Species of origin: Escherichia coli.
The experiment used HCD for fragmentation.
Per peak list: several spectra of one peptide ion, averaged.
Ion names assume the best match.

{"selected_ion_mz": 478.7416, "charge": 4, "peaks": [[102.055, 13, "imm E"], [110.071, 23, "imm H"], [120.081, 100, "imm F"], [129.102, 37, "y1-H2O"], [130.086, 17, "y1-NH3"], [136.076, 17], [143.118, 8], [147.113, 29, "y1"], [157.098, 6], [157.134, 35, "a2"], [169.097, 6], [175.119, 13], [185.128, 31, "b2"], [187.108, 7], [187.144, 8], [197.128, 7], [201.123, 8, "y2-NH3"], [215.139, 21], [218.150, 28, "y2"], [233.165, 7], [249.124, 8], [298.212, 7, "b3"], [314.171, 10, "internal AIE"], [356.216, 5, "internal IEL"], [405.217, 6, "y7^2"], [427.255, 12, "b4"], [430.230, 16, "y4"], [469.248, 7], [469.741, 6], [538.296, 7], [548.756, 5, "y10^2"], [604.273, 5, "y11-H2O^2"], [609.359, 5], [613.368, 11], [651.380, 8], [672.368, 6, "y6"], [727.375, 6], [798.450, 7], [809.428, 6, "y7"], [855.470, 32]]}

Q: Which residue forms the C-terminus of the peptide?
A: Lysine [K].

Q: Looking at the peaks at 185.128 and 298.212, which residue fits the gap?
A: The spacing comes out at 113.084. That corresponds to leucine or isoleucine (L/I), residue mass 113.084.

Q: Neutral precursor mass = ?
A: Take the m/z, subtract 1.00728, multiply what remains by 4, and you get 1910.937 Da.

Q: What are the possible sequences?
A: IAIELFEDGDHNKPDAK
ID confidence: high
Also possible: -

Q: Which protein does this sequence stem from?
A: 4-aminobutyrate aminotransferase GabT (gabT, P22256), residues 355 to 371.

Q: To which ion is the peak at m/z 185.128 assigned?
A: m/z 185.128 is labelled b2, which refers to the first 2 residues (IA), charge 1+.

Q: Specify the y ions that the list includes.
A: y1, y2, y4, y6, y7 and y10.

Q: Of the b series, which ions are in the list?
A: b2, b3 and b4.